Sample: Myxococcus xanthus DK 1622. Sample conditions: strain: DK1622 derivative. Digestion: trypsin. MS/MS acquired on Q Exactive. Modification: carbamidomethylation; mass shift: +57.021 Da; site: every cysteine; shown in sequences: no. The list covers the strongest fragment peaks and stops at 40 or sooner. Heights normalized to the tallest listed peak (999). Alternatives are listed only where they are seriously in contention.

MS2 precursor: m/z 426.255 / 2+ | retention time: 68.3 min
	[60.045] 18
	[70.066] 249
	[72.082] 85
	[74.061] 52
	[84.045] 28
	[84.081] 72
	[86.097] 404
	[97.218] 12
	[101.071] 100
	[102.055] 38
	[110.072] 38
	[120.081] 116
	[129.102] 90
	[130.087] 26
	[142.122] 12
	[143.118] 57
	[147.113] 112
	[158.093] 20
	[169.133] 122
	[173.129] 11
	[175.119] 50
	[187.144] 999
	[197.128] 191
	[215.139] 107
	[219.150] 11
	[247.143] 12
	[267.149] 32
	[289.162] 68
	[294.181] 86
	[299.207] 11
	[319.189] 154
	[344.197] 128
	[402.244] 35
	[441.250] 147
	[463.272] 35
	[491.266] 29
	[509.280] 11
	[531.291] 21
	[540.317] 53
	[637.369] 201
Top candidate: TLPVFFK
Reliability: 0.99
PTMs: none
Chemical formula: C44H66N8O9
Monoisotopic mass: 850.4953 Da
Protein: Social motility and stimulation tgl protein (MXAN_3083, Q1D7T7)
Species: Myxococcus xanthus
Stretches of unproven order: T1-L2
Peak annotations: {"147.11": "y1", "294.18": "y2", "441.25": "y3", "540.32": "y4", "637.37": "y5", "319.19": "y5^2+", "215.14": "b2", "129.10": "y1-18", "130.09": "y1-17", "197.13": "b2-18", "74.06": "a1", "187.14": "a2", "219.15": "int VF-28", "247.14": "int VF", "344.20": "int PVF", "491.27": "int PVFF", "70.07": "P immonium", "72.08": "V immonium", "84.08": "K-17 immonium", "86.10": "L/I immonium", "120.08": "F immonium"}
Looks chimeric with: KGLPFSLELGGR, charge 3, m/z 425.25; its peaks: y1 175.12, y3 289.16, b3 299.21, y4 402.24, y5 531.29